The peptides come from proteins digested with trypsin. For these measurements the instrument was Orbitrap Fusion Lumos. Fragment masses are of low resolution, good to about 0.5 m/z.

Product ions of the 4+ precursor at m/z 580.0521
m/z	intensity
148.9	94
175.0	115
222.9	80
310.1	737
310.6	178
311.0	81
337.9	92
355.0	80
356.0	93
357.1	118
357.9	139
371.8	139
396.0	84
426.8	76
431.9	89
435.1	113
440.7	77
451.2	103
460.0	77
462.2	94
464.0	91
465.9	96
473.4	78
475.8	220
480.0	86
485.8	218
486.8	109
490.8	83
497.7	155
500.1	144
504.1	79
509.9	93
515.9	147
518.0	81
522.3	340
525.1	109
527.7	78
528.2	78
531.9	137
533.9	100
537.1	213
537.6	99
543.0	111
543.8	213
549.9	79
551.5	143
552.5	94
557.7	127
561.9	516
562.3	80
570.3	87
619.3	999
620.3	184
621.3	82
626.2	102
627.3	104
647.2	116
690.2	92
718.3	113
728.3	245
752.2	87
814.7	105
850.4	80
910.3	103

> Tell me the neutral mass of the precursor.
2316.179 Da, calculated as (m/z − 1.00728) × 4.

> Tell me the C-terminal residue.
Arginine, R.

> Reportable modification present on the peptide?
Affirmative: oxidation on M13.

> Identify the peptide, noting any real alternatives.
NDGHTLLIHHIGM[+15.9949]ATAPALYR
Posterior probability: 99%
Competing matches: none

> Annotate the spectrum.
175.0 → y1
310.1 → y5²⁺
451.2 → y3
522.3 → y4
525.1 → b5
533.9 → y10²⁺
619.3 → y5
626.2 → b11²⁺ or y17-H2O³⁺
690.2 → y6
728.3 → b13²⁺
814.7 → b15²⁺